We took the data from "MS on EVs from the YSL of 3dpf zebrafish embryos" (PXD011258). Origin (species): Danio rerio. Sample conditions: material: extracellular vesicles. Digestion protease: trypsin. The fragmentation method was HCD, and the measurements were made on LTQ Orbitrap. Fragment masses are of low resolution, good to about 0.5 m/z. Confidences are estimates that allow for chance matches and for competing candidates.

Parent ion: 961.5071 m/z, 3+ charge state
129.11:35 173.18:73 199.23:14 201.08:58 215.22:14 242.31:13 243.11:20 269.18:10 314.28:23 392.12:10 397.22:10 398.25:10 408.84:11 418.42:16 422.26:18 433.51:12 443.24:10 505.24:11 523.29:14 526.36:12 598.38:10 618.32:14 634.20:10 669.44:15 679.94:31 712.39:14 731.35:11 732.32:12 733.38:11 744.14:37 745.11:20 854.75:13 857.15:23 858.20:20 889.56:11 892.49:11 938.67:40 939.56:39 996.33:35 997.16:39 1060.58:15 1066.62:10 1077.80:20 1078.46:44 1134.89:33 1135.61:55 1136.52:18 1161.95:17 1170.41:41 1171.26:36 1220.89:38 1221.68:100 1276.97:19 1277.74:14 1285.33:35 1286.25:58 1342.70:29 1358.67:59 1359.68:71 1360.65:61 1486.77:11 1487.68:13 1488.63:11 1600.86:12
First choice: SLIETANYN(deam)YIIKPSDSGALIAEATVK
Posterior probability: 45%
Other contenders: none of these, 55%
Annotation:
129.11:35 [y(1)-H2O] 173.18:73 [a(2)] 199.23:14 [?] 201.08:58 [b(2)] 215.22:14 [?] 242.31:13 [?] 243.11:20 [?] 269.18:10 [?] 314.28:23 [b(3)] 392.12:10 [?] 397.22:10 [?] 398.25:10 [?] 408.84:11 [?] 418.42:16 [y(4)] 422.26:18 [?] 433.51:12 [?] 443.24:10 [b(4)] 505.24:11 [?] 523.29:14 [?] 526.36:12 [b(5)-H2O] 598.38:10 [?] 618.32:14 [y(6)] 634.20:10 [?] 669.44:15 [?] 679.94:31 [y(14) 2+] 712.39:14 [b(7)-NH3] 731.35:11 [y(7)] 732.32:12 [?] 733.38:11 [?] 744.14:37 [y(15) 2+] 745.11:20 [?] 854.75:13 [b(15) 2+] 857.15:23 [y(17) 2+] 858.20:20 [?] 889.56:11 [?] 892.49:11 [b(8)] 938.67:40 [y(18) 2+] 939.56:39 [?] 996.33:35 [y(19) 2+] 997.16:39 [?] 1060.58:15 [?] 1066.62:10 [?] 1077.80:20 [y(20) 2+] 1078.46:44 [?] 1134.89:33 [y(21) 2+] 1135.61:55 [?] 1136.52:18 [?] 1161.95:17 [?] 1170.41:41 [b(10) or y(22) 2+] 1171.26:36 [?] 1220.89:38 [y(23) 2+] 1221.68:100 [?] 1276.97:19 [?] 1277.74:14 [?] 1285.33:35 [y(24) 2+] 1286.25:58 [?] 1342.70:29 [?] 1358.67:59 [y(14)] 1359.68:71 [b(26)-H2O 2+] 1360.65:61 [?] 1486.77:11 [y(15)] 1487.68:13 [y(15) iso1] 1488.63:11 [?] 1600.86:12 [?]